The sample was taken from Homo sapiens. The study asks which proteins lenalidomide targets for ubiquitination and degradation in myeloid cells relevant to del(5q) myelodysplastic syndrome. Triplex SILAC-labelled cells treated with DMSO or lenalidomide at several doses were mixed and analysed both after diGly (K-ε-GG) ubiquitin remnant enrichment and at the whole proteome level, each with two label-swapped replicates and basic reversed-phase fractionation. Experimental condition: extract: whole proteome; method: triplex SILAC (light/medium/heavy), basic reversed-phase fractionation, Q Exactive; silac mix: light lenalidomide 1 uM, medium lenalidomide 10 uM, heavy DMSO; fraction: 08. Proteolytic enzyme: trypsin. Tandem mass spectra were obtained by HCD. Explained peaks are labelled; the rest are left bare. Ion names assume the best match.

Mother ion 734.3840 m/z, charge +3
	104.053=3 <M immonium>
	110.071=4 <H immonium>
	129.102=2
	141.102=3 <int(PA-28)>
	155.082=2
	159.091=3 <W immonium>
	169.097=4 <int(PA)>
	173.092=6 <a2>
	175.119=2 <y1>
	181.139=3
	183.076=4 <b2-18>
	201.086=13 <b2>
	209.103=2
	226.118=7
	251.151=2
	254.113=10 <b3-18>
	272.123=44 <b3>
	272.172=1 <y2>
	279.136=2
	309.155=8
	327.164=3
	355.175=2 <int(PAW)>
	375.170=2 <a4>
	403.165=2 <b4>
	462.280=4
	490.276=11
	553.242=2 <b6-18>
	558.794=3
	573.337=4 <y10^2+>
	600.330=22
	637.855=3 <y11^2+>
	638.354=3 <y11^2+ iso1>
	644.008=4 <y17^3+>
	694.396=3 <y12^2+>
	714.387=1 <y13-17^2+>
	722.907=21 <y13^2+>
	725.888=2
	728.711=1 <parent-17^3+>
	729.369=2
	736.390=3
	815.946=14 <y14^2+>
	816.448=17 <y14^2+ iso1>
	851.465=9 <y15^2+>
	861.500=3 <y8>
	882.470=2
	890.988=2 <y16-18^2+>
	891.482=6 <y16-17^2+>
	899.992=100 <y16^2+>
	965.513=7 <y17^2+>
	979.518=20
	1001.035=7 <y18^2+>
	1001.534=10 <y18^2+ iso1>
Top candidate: EAAMPAWGLEQRPHVAGKPR
Match probability: 0.99
Modified residues: none; Monoisotopic mass: 2200.1324 Da; Error: -1.0 ppm; Matched intensity: 77%; Bond coverage: 12 of 19; From protein: Protein CUSTOS (CUSTOS, Q96C57); Neutral mass: 2200.130 Da; Order not shown by the fragments: E1-A2, Q11-R12, P13-K18